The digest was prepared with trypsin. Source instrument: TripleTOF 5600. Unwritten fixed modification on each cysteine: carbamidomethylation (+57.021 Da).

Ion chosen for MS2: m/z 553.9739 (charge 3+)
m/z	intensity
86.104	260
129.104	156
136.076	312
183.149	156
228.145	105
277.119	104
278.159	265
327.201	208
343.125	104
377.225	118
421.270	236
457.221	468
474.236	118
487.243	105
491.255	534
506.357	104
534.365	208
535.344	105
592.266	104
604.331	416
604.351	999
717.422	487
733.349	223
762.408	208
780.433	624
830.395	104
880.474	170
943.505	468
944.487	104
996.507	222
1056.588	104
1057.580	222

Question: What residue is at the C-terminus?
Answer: Lysine (K)

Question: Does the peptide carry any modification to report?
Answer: No, none.

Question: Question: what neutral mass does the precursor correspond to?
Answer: 1658.900 Da. Working: subtract the proton mass 1.00728 from the m/z, then multiply by 3.

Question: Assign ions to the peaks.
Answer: y2 +MK = 278.159 | y3 +V = 377.225 | y4 +N = 491.255 | y5 +L = 604.351 | y6 +I = 717.422 | b5 = 534.365 | b7 +MD = 780.433 | b8 +Y = 943.505 | b9 +I = 1056.588 | y1-H2O = 129.104 | y4-NH3 = 474.236 | b7-H2O = 762.408 | a2 = 183.149 | internal LNV = 327.201 | imm. Y = 136.076

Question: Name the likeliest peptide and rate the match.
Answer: IPIPLMDYILNVMK (0.99)